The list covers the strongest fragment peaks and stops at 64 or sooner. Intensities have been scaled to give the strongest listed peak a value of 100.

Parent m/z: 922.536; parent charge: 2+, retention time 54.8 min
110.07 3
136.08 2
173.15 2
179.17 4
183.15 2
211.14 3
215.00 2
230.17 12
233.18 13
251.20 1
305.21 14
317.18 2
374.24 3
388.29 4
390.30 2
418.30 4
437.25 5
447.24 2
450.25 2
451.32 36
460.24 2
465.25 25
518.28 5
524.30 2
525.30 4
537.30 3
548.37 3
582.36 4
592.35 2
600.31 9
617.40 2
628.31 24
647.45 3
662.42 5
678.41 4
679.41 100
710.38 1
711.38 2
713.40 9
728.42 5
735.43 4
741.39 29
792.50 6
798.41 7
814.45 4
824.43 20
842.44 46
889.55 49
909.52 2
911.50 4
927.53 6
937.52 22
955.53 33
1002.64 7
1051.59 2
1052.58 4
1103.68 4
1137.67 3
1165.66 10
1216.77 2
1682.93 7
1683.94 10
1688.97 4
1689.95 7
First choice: [+304.2071]-C[+57.0215]YLTLPLPMK[+304.2071] - high, 99%
Chemical formula: C73[13C]14H144N14[15N]4O20S2; Protein's organism: Homo sapiens; Observed mass: 1843.057 Da; Peptide ends: one end was not made by the enzyme; Order taken from the database: none
Interpreted peaks:
451.32: y1
582.36: y2
679.41: y3
792.50: y4
889.55: y5
1002.64: y6
1103.68: y7
1216.77: y8
465.25: b1
628.31: b2
741.39: b3
842.44: b4
955.53: b5
1052.58: b6
1165.66: b7
824.43: b4-H2O
937.52: b5-H2O
437.25: a1
600.31: a2
713.40: a3
814.45: a4
927.53: a5
1137.67: a7
183.15: LP-CO internal
211.14: LP internal
136.08: imm Y
305.21: tag ion

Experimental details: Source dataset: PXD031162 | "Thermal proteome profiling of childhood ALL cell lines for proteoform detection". Organism: Homo sapiens. Experimental condition: material: cells; health: childhood B cell precursor acute lymphoblastic leukemia; extract: soluble protein after heat treatment; fraction: 56. Protease for the digest: trypsin. The fragmentation method was HCD, and the measurements were made on Q Exactive HF.